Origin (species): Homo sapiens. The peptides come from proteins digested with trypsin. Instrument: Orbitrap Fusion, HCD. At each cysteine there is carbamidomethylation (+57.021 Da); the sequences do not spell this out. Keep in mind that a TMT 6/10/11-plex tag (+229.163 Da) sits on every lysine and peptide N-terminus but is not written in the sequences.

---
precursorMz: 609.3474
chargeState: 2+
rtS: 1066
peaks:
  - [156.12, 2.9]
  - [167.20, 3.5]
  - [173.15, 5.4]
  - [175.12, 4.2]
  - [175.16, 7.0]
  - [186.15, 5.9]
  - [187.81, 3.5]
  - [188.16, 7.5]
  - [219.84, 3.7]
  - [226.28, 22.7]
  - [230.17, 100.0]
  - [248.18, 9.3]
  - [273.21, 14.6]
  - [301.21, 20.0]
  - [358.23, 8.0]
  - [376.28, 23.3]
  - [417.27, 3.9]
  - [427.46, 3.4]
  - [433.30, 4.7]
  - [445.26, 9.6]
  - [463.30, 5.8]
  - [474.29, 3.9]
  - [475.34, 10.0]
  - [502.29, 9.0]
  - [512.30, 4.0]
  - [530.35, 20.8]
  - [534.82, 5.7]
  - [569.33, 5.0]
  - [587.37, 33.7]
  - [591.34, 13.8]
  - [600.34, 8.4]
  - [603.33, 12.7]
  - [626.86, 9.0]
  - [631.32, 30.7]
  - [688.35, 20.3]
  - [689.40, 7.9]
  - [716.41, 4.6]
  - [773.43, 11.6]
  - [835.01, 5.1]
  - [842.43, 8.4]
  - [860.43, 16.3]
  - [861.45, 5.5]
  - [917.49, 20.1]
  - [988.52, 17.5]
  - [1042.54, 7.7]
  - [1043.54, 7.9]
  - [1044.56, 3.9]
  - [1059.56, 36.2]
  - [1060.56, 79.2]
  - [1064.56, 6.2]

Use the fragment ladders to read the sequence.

The precursor, m/z 609.3474 with charge state 2+, has neutral mass 1216.680 Da.

y series (read from the C-terminus; start 19.018, water plus a proton):
y1 376.28: +357.26 = K(+229.16)
y2 433.30: +57.02 = G
y3 530.35: +97.05 = P
y4 587.37: +57.02 = G
y5 716.41: +129.04 = E
y6 773.43: +57.02 = G
y8 917.49: +144.06 = perhaps G + S (order unknown)
From the end of the y ladder to the whole peptide (MH+): 300.20 = A with the terminal +229.16

b series, read from the N-terminus, starting from a proton (1.007):
b1 301.21: +300.20 = A with the terminal +229.16
b2 358.23: +57.02 = G
b3 445.26: +87.03 = S
b4 502.29: +57.03 = G
b5 631.32: +129.03 = E
b6 688.35: +57.03 = G
b8 842.43: +154.08 = perhaps G + P (order unknown)
Between the last b ion and the whole peptide (MH+ - H2O): 357.25 = K(+229.16)

Record: peptide AGSGEGPGK, matched; mass 1216.682 Da, calculated.

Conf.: confident
What each peak is: tag ion 230.17; a1 273.21; b1 301.21; b2 358.23; y1 376.28; a3 417.27; y2 433.30; b3 445.26; a4 474.29; b4 502.29; y3 530.35; y4 587.37; precursor-H2O(2+) 600.34; a5 603.33; b5 631.32; b6 688.35; y5 716.41; y6 773.43; b8 842.43; y8 917.49